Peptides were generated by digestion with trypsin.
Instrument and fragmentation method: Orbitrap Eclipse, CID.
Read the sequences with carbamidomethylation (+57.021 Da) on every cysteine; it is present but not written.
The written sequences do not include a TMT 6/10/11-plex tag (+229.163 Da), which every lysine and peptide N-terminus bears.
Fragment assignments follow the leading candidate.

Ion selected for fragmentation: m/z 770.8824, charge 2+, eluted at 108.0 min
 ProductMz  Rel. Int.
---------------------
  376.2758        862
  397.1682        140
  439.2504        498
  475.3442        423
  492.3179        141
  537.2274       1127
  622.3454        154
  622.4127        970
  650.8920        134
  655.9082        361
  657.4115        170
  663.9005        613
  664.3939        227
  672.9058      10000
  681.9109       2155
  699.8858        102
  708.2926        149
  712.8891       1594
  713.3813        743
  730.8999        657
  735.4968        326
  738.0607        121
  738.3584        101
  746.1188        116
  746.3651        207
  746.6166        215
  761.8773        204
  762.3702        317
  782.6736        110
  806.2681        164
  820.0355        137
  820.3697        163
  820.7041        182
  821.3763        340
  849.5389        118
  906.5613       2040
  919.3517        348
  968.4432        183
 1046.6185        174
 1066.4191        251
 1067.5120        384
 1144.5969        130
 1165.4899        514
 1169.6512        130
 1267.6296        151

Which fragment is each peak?
m/z 376.2758: y1+
m/z 475.3442: y2+
m/z 622.4127: y3+
m/z 735.4968: y4+
m/z 849.5389: y5+
m/z 906.5613: y6+
m/z 1144.5969: y8+
m/z 397.1682: b1+
m/z 806.2681: b5+
m/z 919.3517: b6+
m/z 1066.4191: b7+
m/z 1165.4899: b8+
m/z 1046.6185: y8-H3PO4+
m/z 537.2274: b3-H3PO4+
m/z 708.2926: b5-H3PO4+
m/z 821.3763: b6-H3PO4+
m/z 968.4432: b7-H3PO4+
m/z 1067.5120: b8-H3PO4+
m/z 761.8773: p-H2O++
m/z 762.3702: p-NH3++

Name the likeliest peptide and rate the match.
S(+79.97)GT(+79.97)GNIFVK
ID confidence: 0.99

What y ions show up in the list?
y1, y2, y3, y4, y5, y6 and y8.

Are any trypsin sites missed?
None.